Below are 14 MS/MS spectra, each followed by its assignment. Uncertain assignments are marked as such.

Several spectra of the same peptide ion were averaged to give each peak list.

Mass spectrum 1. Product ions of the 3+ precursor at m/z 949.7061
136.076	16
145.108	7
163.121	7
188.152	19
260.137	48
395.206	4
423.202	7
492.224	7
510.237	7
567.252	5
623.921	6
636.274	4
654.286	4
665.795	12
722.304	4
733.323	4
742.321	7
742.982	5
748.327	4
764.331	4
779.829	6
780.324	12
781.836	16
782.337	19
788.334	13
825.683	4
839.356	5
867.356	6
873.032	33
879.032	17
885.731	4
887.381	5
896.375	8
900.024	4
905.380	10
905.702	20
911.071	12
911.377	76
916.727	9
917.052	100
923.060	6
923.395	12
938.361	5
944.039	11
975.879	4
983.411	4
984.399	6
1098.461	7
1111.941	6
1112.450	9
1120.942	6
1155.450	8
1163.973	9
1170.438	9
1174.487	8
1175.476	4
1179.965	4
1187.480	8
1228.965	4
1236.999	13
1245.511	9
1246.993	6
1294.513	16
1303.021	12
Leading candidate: [+144.1021]-DYSGSQGGYDRYS[+79.9663]GGNYRDNYDN, almost certain, 99%
Theoretical neutral mass: 2846.0964 Da
Explained intensity: 50%
Source protein: RNA-binding protein 3 (Rbm3, O89086)
Peak identities:
m/z 136.076: Y immonium
m/z 145.108: tag ion
m/z 260.137: b1
m/z 395.206: a2
m/z 423.202: b2
m/z 492.224: b3-H2O
m/z 510.237: b3
m/z 567.252: b4
m/z 636.274: b5-H2O
m/z 654.286: b5
m/z 665.795: b11²⁺
m/z 764.331: b6-H2O
m/z 781.836: b13-H3PO4²⁺
m/z 782.337: b6
m/z 788.334: y13-H3PO4²⁺
m/z 839.356: b7
m/z 896.375: b8
m/z 917.052: p-H3PO4³⁺
m/z 944.039: p-NH3³⁺
m/z 984.399: y17-H3PO4²⁺
m/z 1112.450: y9-H2O
m/z 1163.973: y21-H3PO4²⁺
m/z 1170.438: y10-NH3
m/z 1174.487: b10
m/z 1175.476: b10 iso1
m/z 1187.480: y10
m/z 1245.511: y22-H3PO4²⁺
m/z 1294.513: y22²⁺

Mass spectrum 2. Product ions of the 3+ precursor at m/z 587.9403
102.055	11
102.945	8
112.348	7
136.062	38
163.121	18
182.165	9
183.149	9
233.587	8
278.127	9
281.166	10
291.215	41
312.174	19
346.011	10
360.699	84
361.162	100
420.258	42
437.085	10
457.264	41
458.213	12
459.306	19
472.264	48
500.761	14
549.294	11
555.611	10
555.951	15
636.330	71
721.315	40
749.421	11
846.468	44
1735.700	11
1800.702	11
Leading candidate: [+144.1021]-RSS[+79.9663]PS[+79.9663]PPLSEEK[+144.1021], more likely than not, 80%; [+144.1021]-RS[+79.9663]SPS[+79.9663]PPLSEEK[+144.1021], less likely, 15%
Source protein: Sorting nexin-11 (Snx11, Q91WL6)
Peak identities, assuming the first:
m/z 102.055: E immonium
m/z 278.127: b3²⁺
m/z 291.215: y1
m/z 361.162: b5-H3PO4²⁺
m/z 420.258: y2
m/z 457.264: b3-H3PO4
m/z 458.213: b7-H3PO4²⁺
m/z 472.264: y7²⁺
m/z 549.294: y3
m/z 636.330: y4
m/z 721.315: b5-H3PO4
m/z 749.421: y5
m/z 846.468: y6

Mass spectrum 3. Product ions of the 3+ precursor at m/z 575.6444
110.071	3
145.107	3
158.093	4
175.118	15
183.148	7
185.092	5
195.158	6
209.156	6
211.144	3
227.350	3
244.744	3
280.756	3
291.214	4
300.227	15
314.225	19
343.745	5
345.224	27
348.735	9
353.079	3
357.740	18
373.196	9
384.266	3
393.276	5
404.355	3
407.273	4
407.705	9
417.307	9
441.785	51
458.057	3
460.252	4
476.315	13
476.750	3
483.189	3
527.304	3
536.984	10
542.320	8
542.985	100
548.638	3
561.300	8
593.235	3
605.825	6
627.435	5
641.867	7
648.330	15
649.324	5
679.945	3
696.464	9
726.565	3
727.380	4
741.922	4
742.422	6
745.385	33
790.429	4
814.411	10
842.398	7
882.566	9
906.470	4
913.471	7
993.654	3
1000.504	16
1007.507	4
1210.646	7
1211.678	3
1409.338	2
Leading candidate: [+144.1021]-K[+144.1021]PLSVS[+79.9663]PSTDGLR, almost certain, 99%
Theoretical neutral mass: 1723.9113 Da
Explained intensity: 75%
Peak identities:
m/z 145.107: tag ion
m/z 158.093: y1-NH3
m/z 175.118: y1
m/z 183.148: PL-CO internal
m/z 185.092: PS internal
m/z 209.156: b1²⁺
m/z 211.144: PL internal
m/z 314.225: b3²⁺
m/z 345.224: y3
m/z 348.735: b4-H2O²⁺
m/z 357.740: b4²⁺
m/z 373.196: y7²⁺
m/z 407.273: b5²⁺
m/z 407.705: y8-H3PO4²⁺
m/z 417.307: b1
m/z 441.785: b6-H3PO4²⁺
m/z 460.252: y4
m/z 542.985: p-H3PO4³⁺
m/z 561.300: y5
m/z 605.825: y12-H3PO4²⁺
m/z 627.435: b3
m/z 641.867: b10-H3PO4²⁺
m/z 648.330: y6
m/z 649.324: y6 iso1
m/z 696.464: b4-H2O
m/z 727.380: y7-H2O
m/z 745.385: y7
m/z 814.411: y8-H3PO4
m/z 882.566: b6-H3PO4
m/z 913.471: y9-H3PO4
m/z 1000.504: y10-H3PO4
m/z 1210.646: y12-H3PO4

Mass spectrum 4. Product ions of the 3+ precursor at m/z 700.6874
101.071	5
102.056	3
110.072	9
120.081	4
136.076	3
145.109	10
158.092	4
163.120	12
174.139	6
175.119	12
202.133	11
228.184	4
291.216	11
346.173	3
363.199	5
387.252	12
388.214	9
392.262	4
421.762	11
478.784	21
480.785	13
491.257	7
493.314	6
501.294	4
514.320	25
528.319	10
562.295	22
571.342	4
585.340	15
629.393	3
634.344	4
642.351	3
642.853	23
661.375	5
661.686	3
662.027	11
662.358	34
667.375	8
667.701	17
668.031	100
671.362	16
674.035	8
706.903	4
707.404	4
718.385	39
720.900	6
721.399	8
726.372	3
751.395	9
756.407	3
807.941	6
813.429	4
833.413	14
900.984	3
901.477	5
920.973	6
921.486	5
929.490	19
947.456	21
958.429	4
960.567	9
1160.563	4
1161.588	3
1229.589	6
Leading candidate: [+144.1021]-GWLK[+144.1021]S[+79.9663]NVNDGVAQSTR, almost certain, 99%
Theoretical neutral mass: 2099.0405 Da
Explained intensity: 63%
Source protein: Triosephosphate isomerase (Tpi1, P17751)
Peak identities:
m/z 101.071: Q immonium
m/z 145.109: tag ion
m/z 158.092: y1-NH3
m/z 174.139: a1
m/z 175.119: y1
m/z 202.133: b1
m/z 346.173: y3-NH3
m/z 363.199: y3
m/z 387.252: b4²⁺
m/z 388.214: b2
m/z 421.762: b5-H3PO4²⁺
m/z 478.784: b6-H3PO4²⁺
m/z 491.257: y4
m/z 501.294: b3
m/z 528.319: b7-H3PO4²⁺
m/z 562.295: y5
m/z 585.340: b8-H3PO4²⁺
m/z 642.853: b9-H3PO4²⁺
m/z 668.031: p-H3PO4³⁺
m/z 671.362: b10-H3PO4²⁺
m/z 718.385: y7
m/z 720.900: b11-H3PO4²⁺
m/z 721.399: b11-H3PO4²⁺ iso1
m/z 751.395: y13-H3PO4²⁺
m/z 756.407: b12-H3PO4²⁺
m/z 807.941: y14-H3PO4²⁺
m/z 833.413: y8
m/z 900.984: y15-H3PO4²⁺
m/z 901.477: y15-H3PO4²⁺ iso1
m/z 947.456: y9
m/z 1160.563: y11
m/z 1229.589: y12-H3PO4

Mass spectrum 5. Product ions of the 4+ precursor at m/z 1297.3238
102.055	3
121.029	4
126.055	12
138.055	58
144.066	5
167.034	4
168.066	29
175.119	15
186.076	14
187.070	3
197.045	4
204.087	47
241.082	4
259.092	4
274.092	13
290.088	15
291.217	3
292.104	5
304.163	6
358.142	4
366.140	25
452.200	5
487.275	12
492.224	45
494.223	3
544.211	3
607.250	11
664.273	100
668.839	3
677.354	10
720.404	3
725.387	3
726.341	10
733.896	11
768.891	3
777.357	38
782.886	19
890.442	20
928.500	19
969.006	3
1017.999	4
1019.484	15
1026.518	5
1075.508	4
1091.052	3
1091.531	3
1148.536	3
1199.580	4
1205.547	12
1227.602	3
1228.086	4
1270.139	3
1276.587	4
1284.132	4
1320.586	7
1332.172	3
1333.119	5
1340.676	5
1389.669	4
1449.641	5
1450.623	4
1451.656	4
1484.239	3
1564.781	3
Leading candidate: [+144.1021]-RADALTSS[+79.9663]PGRDLPPFEDESEGLLGTEGPMEEEEDGEELIGDGMER, more likely than not, 65%; [+144.1021]-RADALTS[+79.9663]SPGRDLPPFEDESEGLLGTEGPMEEEEDGEELIGDGMER, less likely, 20%; [+144.1021]-RADALT[+79.9663]SSPGRDLPPFEDESEGLLGTEGPMEEEEDGEELIGDGMER, less likely, 10%
Source protein: DNA replication licensing factor MCM2 (Mcm2, P97310)
Peak identities, assuming the first:
m/z 102.055: E immonium
m/z 175.119: y1
m/z 187.070: AD internal
m/z 241.082: EE-H2O internal
m/z 259.092: EE internal
m/z 304.163: y2
m/z 358.142: PME internal
m/z 487.275: b3
m/z 492.224: y4
m/z 607.250: y5
m/z 664.273: y6
m/z 677.354: b12-H3PO4²⁺
m/z 726.341: b12²⁺
m/z 733.896: b13-H3PO4²⁺
m/z 777.357: y7
m/z 782.886: b13²⁺
m/z 890.442: y8
m/z 928.500: b8-H3PO4
m/z 969.006: b17-H3PO4²⁺
m/z 1017.999: b17²⁺
m/z 1019.484: y9
m/z 1026.518: b18-H3PO4²⁺
m/z 1075.508: b18²⁺
m/z 1091.052: b19-H3PO4²⁺
m/z 1148.536: y10
m/z 1205.547: y11
m/z 1227.602: b22-H3PO4²⁺
m/z 1228.086: b22-H3PO4²⁺ iso1
m/z 1276.587: b22²⁺
m/z 1284.132: b23-H3PO4²⁺
m/z 1320.586: y12
m/z 1333.119: b23²⁺
m/z 1340.676: b24-H3PO4²⁺
m/z 1389.669: b24²⁺
m/z 1484.239: b27-H3PO4²⁺
m/z 1564.781: b13

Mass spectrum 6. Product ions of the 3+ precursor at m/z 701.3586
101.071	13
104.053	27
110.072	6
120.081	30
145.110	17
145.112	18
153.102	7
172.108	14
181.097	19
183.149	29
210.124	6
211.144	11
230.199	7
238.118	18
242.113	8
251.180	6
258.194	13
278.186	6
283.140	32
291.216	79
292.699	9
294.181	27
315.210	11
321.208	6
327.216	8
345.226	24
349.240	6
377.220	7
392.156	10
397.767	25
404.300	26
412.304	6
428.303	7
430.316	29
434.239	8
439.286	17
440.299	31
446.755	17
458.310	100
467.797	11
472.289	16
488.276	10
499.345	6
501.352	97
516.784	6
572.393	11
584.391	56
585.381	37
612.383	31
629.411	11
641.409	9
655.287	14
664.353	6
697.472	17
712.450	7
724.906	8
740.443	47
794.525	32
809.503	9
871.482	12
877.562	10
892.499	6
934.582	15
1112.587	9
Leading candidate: [+144.1021]-ISLPGQMTGT[+79.9663]PIT[+79.9663]PLK[+144.1021], highly likely, 90%; [+144.1021]-ISLPGQMT[+79.9663]GTPIT[+79.9663]PLK[+144.1021], less likely, 10%
Theoretical neutral mass: 2101.0539 Da
Explained intensity: 69%
Source protein: Golgi reassembly-stacking protein 2 (Gorasp2, Q99JX3)
Peak identities, assuming the first:
m/z 101.071: Q immonium
m/z 104.053: M immonium
m/z 145.110: tag ion
m/z 183.149: LP-CO internal
m/z 211.144: LP internal
m/z 230.199: a1
m/z 251.180: y3²⁺
m/z 258.194: b1
m/z 283.140: PGQ internal
m/z 291.216: y1
m/z 292.699: y4-H3PO4²⁺
m/z 327.216: b2-H2O
m/z 345.226: b2
m/z 349.240: y5-H3PO4²⁺
m/z 392.156: T[+79.9663]PI internal
m/z 397.767: y6-H3PO4²⁺
m/z 404.300: y2
m/z 430.316: a3
m/z 440.299: b3-H2O
m/z 446.755: y6²⁺
m/z 458.310: b3
m/z 488.276: y7-H3PO4²⁺
m/z 501.352: y3
m/z 516.784: y8-H3PO4²⁺
m/z 584.391: y4-H3PO4
m/z 612.383: b5
m/z 664.353: y4-H2O
m/z 697.472: y5-H3PO4
m/z 712.450: a6
m/z 740.443: b6
m/z 794.525: y6-H3PO4
m/z 871.482: b7
m/z 892.499: y6
m/z 1112.587: b10-H3PO4

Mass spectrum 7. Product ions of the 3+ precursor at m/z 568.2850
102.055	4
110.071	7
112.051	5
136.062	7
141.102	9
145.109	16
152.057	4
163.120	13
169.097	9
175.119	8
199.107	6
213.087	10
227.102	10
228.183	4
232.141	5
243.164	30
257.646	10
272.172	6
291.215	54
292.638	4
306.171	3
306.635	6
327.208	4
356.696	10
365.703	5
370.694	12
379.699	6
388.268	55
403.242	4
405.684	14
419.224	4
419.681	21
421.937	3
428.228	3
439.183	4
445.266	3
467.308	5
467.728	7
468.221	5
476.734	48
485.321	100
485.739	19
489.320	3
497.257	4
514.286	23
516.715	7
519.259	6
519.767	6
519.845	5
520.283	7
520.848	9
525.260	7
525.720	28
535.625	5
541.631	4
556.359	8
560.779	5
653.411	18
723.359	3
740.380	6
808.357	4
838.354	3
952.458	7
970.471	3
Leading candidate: [+144.1021]-SGRS[+79.9663]PEPDPAPPK[+144.1021], almost certain, 99%
Theoretical neutral mass: 1701.8331 Da
Explained intensity: 74%
Source protein: Centrosomal protein of 170 kDa protein B (Cep170b, Q80U49)
Peak identities:
m/z 102.055: E immonium
m/z 141.102: PA-CO internal
m/z 145.109: tag ion
m/z 169.097: PA internal
m/z 199.107: PE-CO internal
m/z 213.087: PD internal
m/z 227.102: PE internal
m/z 232.141: b1
m/z 243.164: y3²⁺
m/z 257.646: b4-H3PO4²⁺
m/z 291.215: y1
m/z 306.171: b5-H3PO4²⁺
m/z 306.635: b4²⁺
m/z 327.208: y5²⁺
m/z 370.694: b6-H3PO4²⁺
m/z 388.268: y2
m/z 419.224: b7-H3PO4²⁺
m/z 419.681: b6²⁺
m/z 439.183: PEPD internal
m/z 445.266: b3
m/z 467.308: y3-H2O
m/z 476.734: b8-H3PO4²⁺
m/z 485.321: y3
m/z 514.286: b4-H3PO4
m/z 516.715: b8-H2O²⁺
m/z 525.260: b9-H3PO4²⁺
m/z 525.720: b8²⁺
m/z 535.625: p-H3PO4³⁺
m/z 556.359: y4
m/z 560.779: b10-H3PO4²⁺
m/z 653.411: y5
m/z 740.380: b6-H3PO4
m/z 838.354: b6
m/z 952.458: b8-H3PO4

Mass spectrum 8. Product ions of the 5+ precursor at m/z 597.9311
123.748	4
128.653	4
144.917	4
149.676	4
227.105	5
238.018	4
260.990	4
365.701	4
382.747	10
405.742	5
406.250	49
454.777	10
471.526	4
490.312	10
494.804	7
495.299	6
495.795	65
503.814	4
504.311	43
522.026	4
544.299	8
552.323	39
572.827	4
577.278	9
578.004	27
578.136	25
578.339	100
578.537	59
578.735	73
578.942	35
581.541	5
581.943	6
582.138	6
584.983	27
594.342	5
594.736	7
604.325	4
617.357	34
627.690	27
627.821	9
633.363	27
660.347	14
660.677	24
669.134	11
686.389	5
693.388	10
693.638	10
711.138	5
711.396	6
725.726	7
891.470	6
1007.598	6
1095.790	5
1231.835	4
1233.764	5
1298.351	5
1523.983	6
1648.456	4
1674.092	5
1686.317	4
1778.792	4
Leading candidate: [+144.1021]-APK[+144.1021]PEPVPEPK[+144.1021]EPS[+79.9663]PEK[+144.1021]NSK[+144.1021], highly likely, 85%; other, less likely, 15%
Theoretical neutral mass: 2984.6193 Da
Explained intensity: 64%
Source protein: Serine/arginine repetitive matrix protein 1 (Srrm1, Q52KI8)
Peak identities:
m/z 227.105: PE internal
m/z 382.747: y4²⁺
m/z 406.250: b5²⁺
m/z 454.777: b6²⁺
m/z 495.299: b7-H2O²⁺
m/z 495.795: y6²⁺
m/z 504.311: b7²⁺
m/z 578.004: b12³⁺
m/z 578.339: p-H3PO4⁵⁺
m/z 578.537: p-H3PO4⁵⁺ iso1
m/z 578.735: p-H3PO4⁵⁺ iso2
m/z 578.942: p-H3PO4⁵⁺ iso3
m/z 584.983: y11³⁺
m/z 617.357: b9²⁺
m/z 627.821: y8²⁺
m/z 660.347: y13³⁺
m/z 660.677: y13³⁺ iso1
m/z 725.726: y15³⁺

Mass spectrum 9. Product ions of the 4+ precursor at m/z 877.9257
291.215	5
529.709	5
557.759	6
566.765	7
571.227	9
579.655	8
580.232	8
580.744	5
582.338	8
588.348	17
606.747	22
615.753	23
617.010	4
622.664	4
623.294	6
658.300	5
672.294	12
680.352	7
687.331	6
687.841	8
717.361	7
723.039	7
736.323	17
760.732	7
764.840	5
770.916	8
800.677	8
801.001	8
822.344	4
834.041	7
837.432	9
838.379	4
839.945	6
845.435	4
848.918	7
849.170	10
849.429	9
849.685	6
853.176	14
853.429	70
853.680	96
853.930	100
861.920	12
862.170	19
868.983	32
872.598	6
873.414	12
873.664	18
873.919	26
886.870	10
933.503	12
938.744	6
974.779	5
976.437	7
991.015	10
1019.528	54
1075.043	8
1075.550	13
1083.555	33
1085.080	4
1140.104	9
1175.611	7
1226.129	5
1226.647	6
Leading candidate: [+144.1021]-SFS[+79.9663]M[+15.9949]HDLTAIQGDEPVGHRPYQTLPEAK[+144.1021], about even, 60%; [+144.1021]-S[+79.9663]FSM[+15.9949]HDLTAIQGDEPVGHRPYQTLPEAK[+144.1021], less likely, 25%
Source protein: Receptor expression-enhancing protein 3 (Reep3, Q99KK1)
Peak identities, assuming the first:
m/z 291.215: y1
m/z 529.709: b7²⁺
m/z 566.765: b9-H3PO4²⁺
m/z 571.227: b8-H2O²⁺
m/z 579.655: y14³⁺
m/z 580.232: b8²⁺
m/z 588.348: y4
m/z 606.747: b9-H2O²⁺
m/z 615.753: b9²⁺
m/z 622.664: y15³⁺
m/z 672.294: b10²⁺
m/z 687.331: b11-H3PO4²⁺
m/z 687.841: b11-H3PO4²⁺ iso1
m/z 736.323: b11²⁺
m/z 764.840: b12²⁺
m/z 770.916: y12²⁺
m/z 822.344: b13²⁺
m/z 853.429: p-H3PO4⁴⁺
m/z 853.680: p-H3PO4⁴⁺ iso1
m/z 853.930: p-H3PO4⁴⁺ iso2
m/z 861.920: p-CH4SO⁴⁺
m/z 862.170: p-CH4SO⁴⁺ iso1
m/z 868.983: y14²⁺
m/z 873.414: p-H2O⁴⁺
m/z 873.664: p-NH3⁴⁺
m/z 873.919: p-NH3⁴⁺ iso1
m/z 886.870: b14²⁺
m/z 933.503: y15²⁺
m/z 991.015: y16²⁺
m/z 1019.528: y17²⁺
m/z 1075.043: y18-NH3²⁺
m/z 1075.550: y18-NH3²⁺ iso1
m/z 1083.555: y18²⁺
m/z 1140.104: y19²⁺
m/z 1175.611: y20²⁺
m/z 1226.129: y21²⁺
m/z 1226.647: y21²⁺ iso1

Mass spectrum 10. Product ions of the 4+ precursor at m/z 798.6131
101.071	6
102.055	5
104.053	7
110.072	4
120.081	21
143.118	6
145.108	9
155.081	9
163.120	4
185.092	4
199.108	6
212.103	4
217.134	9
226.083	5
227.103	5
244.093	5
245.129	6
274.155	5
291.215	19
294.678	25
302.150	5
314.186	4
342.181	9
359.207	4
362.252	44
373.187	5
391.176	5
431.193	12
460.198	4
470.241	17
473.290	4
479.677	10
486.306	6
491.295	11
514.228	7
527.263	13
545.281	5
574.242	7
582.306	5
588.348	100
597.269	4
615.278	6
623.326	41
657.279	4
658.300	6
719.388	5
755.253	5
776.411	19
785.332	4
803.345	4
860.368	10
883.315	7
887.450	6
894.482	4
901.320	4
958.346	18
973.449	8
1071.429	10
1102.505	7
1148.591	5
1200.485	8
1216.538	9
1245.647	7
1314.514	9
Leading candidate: [+144.1021]-MDS[+79.9663]NTQGIENPGFETTPPFQGMPEAK[+144.1021], highly likely, 95%
Theoretical neutral mass: 3190.4232 Da
Explained intensity: 85%
Source protein: V-type immunoglobulin domain-containing suppressor of T-cell activation (Vsir, Q9D659)
Peak identities:
m/z 101.071: Q immonium
m/z 102.055: E immonium
m/z 104.053: M immonium
m/z 120.081: F immonium
m/z 145.108: tag ion
m/z 155.081: PG internal
m/z 199.108: TP internal
m/z 212.103: NP internal
m/z 217.134: PF-CO internal
m/z 226.083: EN-H2O internal
m/z 227.103: PE internal
m/z 244.093: EN internal
m/z 245.129: PF internal
m/z 291.215: y1
m/z 294.678: y4²⁺
m/z 302.150: PGF internal
m/z 342.181: PPF internal
m/z 362.252: y2
m/z 373.187: PFQ internal
m/z 391.176: b2
m/z 431.193: PGFE internal
m/z 460.198: b3-H3PO4
m/z 470.241: PPFQ internal
m/z 473.290: y3-H2O
m/z 491.295: y3
m/z 527.263: PPFQG internal
m/z 574.242: b4-H3PO4
m/z 588.348: y4
m/z 623.326: y10²⁺
m/z 658.300: PPFQGM internal
m/z 719.388: y5
m/z 755.253: b5-H2O
m/z 776.411: y6
m/z 803.345: b6-H3PO4
m/z 860.368: b7-H3PO4
m/z 883.315: b6-H2O
m/z 887.450: y7-NH3
m/z 901.320: b6
m/z 958.346: b7
m/z 973.449: b8-H3PO4
m/z 1071.429: b8
m/z 1102.505: b9-H3PO4
m/z 1148.591: y9
m/z 1216.538: b10-H3PO4
m/z 1245.647: y10
m/z 1314.514: b10

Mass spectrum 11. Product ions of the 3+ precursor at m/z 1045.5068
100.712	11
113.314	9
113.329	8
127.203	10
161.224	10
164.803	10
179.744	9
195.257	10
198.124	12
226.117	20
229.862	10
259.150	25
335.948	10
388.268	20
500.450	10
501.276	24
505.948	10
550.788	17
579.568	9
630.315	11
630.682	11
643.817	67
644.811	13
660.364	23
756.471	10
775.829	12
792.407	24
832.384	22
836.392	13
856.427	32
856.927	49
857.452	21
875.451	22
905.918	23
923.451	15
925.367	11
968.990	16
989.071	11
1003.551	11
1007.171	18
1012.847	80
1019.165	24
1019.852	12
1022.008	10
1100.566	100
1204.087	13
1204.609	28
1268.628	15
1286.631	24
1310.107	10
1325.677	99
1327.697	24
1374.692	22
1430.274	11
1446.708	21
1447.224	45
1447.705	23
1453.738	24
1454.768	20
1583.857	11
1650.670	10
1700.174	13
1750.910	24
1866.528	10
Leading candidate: [+144.1021]-NLEEGGSMRVS[+79.9663]PSIQPQPQSQPTSLSR, highly likely, 85%; [+144.1021]-NLEEGGS[+79.9663]MRVSPSIQPQPQSQPTSLSR, less likely, 5%
Theoretical neutral mass: 3133.4985 Da
Explained intensity: 58%
Source protein: Tensin-1 (Tns1, E9Q0S6)
Peak identities, assuming the first:
m/z 198.124: QP-CO internal
m/z 226.117: QP internal
m/z 259.150: b1
m/z 501.276: b3
m/z 550.788: y10²⁺
m/z 630.315: b4
m/z 643.817: b11-H3PO4²⁺
m/z 660.364: y6
m/z 775.829: b13-H2O²⁺
m/z 792.407: b14-H3PO4²⁺
m/z 832.384: b14-H2O²⁺
m/z 856.427: b15-H3PO4²⁺
m/z 856.927: b15-H3PO4²⁺ iso1
m/z 857.452: y8-H2O
m/z 875.451: y8
m/z 968.990: b17-H3PO4²⁺
m/z 1012.847: p-H3PO4³⁺
m/z 1100.566: y10
m/z 1204.087: y23-H3PO4²⁺
m/z 1204.609: y23-H3PO4²⁺ iso1
m/z 1268.628: y24-H3PO4²⁺
m/z 1325.677: y12
m/z 1453.738: y13
m/z 1750.910: y16

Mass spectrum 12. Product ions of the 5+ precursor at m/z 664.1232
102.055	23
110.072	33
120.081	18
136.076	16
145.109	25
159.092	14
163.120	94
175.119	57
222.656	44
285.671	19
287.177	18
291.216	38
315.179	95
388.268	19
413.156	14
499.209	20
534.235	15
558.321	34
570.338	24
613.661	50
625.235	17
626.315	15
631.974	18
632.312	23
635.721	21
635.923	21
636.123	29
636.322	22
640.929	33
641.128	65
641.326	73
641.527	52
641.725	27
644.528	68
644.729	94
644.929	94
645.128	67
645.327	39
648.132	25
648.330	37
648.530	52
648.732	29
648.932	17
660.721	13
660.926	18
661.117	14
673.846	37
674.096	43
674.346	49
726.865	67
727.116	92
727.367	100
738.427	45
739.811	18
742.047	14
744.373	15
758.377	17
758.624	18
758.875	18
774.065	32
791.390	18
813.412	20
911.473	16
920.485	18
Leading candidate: [+144.1021]-TS[+79.9663]PDSERPPASEPVWERPWSVEEIRR, more likely than not, 80%; [+144.1021]-T[+79.9663]SPDSERPPASEPVWERPWSVEEIRR, less likely, 10%
Source protein: WASH complex subunit 2 (Washc2, Q6PGL7)
Peak identities, assuming the first:
m/z 102.055: E immonium
m/z 145.109: tag ion
m/z 159.092: W immonium
m/z 175.119: y1
m/z 222.656: y3²⁺
m/z 287.177: y4²⁺
m/z 315.179: b2-H3PO4
m/z 413.156: b2
m/z 499.209: b7²⁺
m/z 613.661: y14³⁺
m/z 625.235: b4
m/z 626.315: b11-H3PO4²⁺
m/z 644.528: p-H3PO4⁵⁺
m/z 644.729: p-H3PO4⁵⁺ iso1
m/z 644.929: p-H3PO4⁵⁺ iso2
m/z 645.128: p-H3PO4⁵⁺ iso3
m/z 660.721: p-NH3⁵⁺
m/z 660.926: p-NH3⁵⁺ iso1
m/z 661.117: p-NH3⁵⁺ iso2
m/z 774.065: y19³⁺
m/z 813.412: y12-NH3²⁺
m/z 911.473: y14-NH3²⁺

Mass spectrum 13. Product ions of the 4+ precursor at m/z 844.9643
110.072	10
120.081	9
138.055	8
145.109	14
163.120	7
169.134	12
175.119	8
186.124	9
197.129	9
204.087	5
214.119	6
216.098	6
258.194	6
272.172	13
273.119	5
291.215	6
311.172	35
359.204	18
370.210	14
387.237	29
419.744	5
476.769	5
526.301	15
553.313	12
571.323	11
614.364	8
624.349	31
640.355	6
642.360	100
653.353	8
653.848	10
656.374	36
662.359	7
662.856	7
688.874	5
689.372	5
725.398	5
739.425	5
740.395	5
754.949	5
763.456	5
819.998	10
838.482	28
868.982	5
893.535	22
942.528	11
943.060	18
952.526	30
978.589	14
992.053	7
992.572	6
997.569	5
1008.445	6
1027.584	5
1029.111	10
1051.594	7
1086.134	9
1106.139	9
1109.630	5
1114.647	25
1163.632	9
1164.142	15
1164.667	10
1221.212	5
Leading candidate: [+144.1021]-LEPSAPVNVGNTAVFLQAGK[+144.1021]K[+144.1021]S[+79.9663]PSISPR, almost certain, 98%
Theoretical neutral mass: 3375.8281 Da
Explained intensity: 77%
Source protein: MICAL-like protein 2 (Micall2, Q3TN34)
Peak identities:
m/z 120.081: F immonium
m/z 145.109: tag ion
m/z 169.134: PV-CO internal
m/z 175.119: y1
m/z 186.124: VN-CO internal
m/z 197.129: PV internal
m/z 214.119: VN internal
m/z 216.098: NT internal
m/z 258.194: b1
m/z 272.172: y2
m/z 273.119: GNT internal
m/z 311.172: PVN internal
m/z 359.204: y3
m/z 370.210: VNVG internal
m/z 387.237: b2
m/z 553.313: b4-H2O
m/z 571.323: b4
m/z 614.364: a5
m/z 624.349: b5-H2O
m/z 642.360: b5
m/z 656.374: y6
m/z 725.398: y7-H3PO4
m/z 763.456: y12-H3PO4²⁺
m/z 819.998: y13-H3PO4²⁺
m/z 838.482: b7
m/z 868.982: y13²⁺
m/z 893.535: y14-H3PO4²⁺
m/z 942.528: y14²⁺
m/z 952.526: b8
m/z 978.589: y16-H3PO4²⁺
m/z 992.053: y15²⁺
m/z 1027.584: y16²⁺
m/z 1029.111: y17-H3PO4²⁺
m/z 1051.594: b9
m/z 1086.134: y18-H3PO4²⁺
m/z 1114.647: y19-H3PO4²⁺
m/z 1163.632: y19²⁺
m/z 1164.142: y19²⁺ iso1

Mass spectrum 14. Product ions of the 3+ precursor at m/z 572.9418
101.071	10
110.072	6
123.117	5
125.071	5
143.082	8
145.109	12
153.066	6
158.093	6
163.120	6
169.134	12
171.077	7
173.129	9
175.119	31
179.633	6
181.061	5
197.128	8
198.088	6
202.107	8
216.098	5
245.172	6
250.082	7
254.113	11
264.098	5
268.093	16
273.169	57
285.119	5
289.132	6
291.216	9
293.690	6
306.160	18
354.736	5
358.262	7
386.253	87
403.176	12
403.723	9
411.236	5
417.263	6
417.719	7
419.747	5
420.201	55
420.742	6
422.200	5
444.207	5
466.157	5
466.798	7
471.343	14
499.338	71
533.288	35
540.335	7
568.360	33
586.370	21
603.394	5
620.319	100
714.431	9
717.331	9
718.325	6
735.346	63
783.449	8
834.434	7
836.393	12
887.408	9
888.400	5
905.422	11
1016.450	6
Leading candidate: [+144.1021]-QILSQS[+79.9663]TDSLNMR, almost certain, 98%
Theoretical neutral mass: 1715.8035 Da
Explained intensity: 74%
Source protein: Rho guanine nucleotide exchange factor 2 (Arhgef2, Q60875)
Peak identities:
m/z 101.071: Q immonium
m/z 145.109: tag ion
m/z 158.093: y1-NH3
m/z 175.119: y1
m/z 198.088: SQ-H2O internal
m/z 216.098: SQ internal
m/z 245.172: a1
m/z 273.169: b1
m/z 289.132: y2-NH3
m/z 306.160: y2
m/z 358.262: a2
m/z 386.253: b2
m/z 403.176: y3-NH3
m/z 420.201: y3
m/z 471.343: a3
m/z 499.338: b3
m/z 533.288: y4
m/z 568.360: b4-H2O
m/z 586.370: b4
m/z 620.319: y5
m/z 714.431: b5
m/z 717.331: y6-H2O
m/z 718.325: y6-NH3
m/z 735.346: y6
m/z 783.449: b6-H3PO4
m/z 836.393: y7
m/z 905.422: y8-H3PO4

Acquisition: Sample: Mus musculus. Frag. method: HCD.